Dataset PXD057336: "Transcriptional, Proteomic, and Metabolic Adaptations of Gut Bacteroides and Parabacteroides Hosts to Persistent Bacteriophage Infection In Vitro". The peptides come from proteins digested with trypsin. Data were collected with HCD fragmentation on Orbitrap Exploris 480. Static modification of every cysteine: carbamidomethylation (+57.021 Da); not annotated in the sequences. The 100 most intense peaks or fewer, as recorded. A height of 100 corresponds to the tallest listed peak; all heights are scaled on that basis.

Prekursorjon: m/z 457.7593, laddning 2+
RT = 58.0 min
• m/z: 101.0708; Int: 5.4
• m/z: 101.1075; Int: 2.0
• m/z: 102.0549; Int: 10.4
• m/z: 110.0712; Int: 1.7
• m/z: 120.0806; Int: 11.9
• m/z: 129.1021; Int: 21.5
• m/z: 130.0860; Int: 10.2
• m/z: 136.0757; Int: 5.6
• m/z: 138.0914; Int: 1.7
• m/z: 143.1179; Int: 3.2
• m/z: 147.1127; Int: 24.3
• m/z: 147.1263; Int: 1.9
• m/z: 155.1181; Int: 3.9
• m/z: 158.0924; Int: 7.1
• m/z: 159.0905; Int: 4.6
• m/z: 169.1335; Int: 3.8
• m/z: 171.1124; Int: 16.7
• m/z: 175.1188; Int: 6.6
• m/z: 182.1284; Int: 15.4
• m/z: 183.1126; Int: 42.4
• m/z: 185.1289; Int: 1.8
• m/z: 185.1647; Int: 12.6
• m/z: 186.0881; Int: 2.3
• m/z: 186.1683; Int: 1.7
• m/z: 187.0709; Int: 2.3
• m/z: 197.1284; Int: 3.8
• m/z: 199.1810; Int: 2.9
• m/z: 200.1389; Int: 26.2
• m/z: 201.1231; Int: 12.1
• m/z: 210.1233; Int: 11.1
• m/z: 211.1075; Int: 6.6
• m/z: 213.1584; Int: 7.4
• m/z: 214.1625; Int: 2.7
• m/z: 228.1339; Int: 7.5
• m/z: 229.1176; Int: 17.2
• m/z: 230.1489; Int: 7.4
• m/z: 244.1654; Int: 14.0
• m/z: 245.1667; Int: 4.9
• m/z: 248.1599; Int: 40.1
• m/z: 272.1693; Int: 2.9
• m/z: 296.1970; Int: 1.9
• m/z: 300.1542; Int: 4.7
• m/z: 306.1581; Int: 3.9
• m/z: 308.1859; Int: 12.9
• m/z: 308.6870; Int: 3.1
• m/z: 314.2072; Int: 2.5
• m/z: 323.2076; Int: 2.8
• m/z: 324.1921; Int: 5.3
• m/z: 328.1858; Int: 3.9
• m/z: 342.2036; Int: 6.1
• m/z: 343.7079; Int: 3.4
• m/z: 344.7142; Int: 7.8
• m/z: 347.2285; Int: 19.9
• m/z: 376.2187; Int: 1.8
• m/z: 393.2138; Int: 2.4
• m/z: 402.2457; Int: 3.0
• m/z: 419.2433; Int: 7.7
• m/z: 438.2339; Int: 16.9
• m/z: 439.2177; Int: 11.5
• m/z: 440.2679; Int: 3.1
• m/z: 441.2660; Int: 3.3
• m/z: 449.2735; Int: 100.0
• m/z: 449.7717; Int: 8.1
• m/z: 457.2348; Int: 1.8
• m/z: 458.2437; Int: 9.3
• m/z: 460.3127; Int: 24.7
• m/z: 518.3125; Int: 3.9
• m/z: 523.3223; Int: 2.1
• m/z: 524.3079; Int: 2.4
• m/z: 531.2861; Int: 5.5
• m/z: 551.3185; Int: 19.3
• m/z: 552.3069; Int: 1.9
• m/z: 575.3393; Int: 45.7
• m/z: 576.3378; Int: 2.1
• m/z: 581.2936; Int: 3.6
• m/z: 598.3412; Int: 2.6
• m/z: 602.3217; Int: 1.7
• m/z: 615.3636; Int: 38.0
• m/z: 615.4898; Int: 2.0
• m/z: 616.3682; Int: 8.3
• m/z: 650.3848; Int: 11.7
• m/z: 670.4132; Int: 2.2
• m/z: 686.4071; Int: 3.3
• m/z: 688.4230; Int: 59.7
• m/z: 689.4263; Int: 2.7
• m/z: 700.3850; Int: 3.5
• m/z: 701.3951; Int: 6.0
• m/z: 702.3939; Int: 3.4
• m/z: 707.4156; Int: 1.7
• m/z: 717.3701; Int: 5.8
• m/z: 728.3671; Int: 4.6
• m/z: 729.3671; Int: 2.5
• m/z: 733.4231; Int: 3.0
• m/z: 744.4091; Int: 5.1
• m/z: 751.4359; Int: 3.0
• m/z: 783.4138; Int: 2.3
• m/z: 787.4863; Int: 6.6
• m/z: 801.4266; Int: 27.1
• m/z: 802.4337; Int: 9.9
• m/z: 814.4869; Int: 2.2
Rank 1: IGEPVLMR
Confidence: 99%
Lower-ranked matches: n/a
Precursor mass error: -1.6 ppm; Intensity explained: 18%; Cleavages seen: 7 of 7; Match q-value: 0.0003; Observed mass: 913.504 Da; Stretches of unproven order: none
Annotation:
mz,ion
102.05,imm E
143.12,a2
158.09,y1-NH3
171.11,b2
175.12,y1
300.15,b3
306.16,y2
308.19,y5²⁺
308.69,y5²⁺ M+1
419.24,y3
518.31,y4
598.34,y5-NH3
615.36,y5
616.37,y5 M+1
744.41,y6
783.41,y7-H2O
801.43,y7
802.43,y7 M+1
Another precursor seems to contribute: QVLDIVTK [z=2] - y1 147.11, b2 228.13, y2 248.16, y3 347.23, y4 460.31, y5 575.34, y6 688.42, y7 787.49